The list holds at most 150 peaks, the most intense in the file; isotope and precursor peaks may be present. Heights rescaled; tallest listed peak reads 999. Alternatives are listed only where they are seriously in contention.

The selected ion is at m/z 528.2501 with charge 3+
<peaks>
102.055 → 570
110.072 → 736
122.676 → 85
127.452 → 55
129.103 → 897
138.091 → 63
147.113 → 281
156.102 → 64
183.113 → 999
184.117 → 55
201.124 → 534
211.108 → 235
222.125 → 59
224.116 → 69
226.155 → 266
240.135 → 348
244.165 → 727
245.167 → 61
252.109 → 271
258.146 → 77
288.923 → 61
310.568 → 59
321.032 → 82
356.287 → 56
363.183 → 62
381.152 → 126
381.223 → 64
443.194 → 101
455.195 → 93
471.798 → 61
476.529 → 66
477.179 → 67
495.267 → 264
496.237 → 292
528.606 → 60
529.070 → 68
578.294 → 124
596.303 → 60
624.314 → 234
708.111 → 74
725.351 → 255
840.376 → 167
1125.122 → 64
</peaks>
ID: EVEKQEDTENHPK (99%)
Backbone bonds with an ion: 7 of 12; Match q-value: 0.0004; From protein: Msx2-interacting protein (SPEN, Q96T58); Species: Homo sapiens; Neutral mass: 1581.728 Da; Stretches of unproven order: E1-E6
What each peak is:
- 102.055: a_1
- 110.072: immonium H
- 129.103: y_1-H2O
- 147.113: y_1
- 201.124: a_2
- 211.108: b_2-H2O
- 224.116: int NH-CO
- 226.155: y_2-H2O
- 240.135: int EK-H2O
- 244.165: y_2
- 245.167: y_2 iso1
- 252.109: int NH
- 258.146: int EK
- 363.183: y_6^2+
- 381.152: int ENH
- 381.223: y_3
- 495.267: y_4
- 596.303: b_5-H2O
- 624.314: y_5
- 725.351: y_6
- 840.376: y_7

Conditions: Organism: Homo sapiens. The study maps chromatin-bound STAG1 (SA1) interaction partners in HCT116 cells with and without acute auxin-induced RAD21 (cohesin) degradation. SA1 immunoprecipitations from untreated, auxin-treated, control siRNA and SA1 siRNA cells, plus IgG mock pulldowns, were compared by label-free quantification in three biological replicates. Protein cleavage by trypsin. For these measurements the instrument was Q Exactive. Note that fragments of known charge are reported as if singly charged.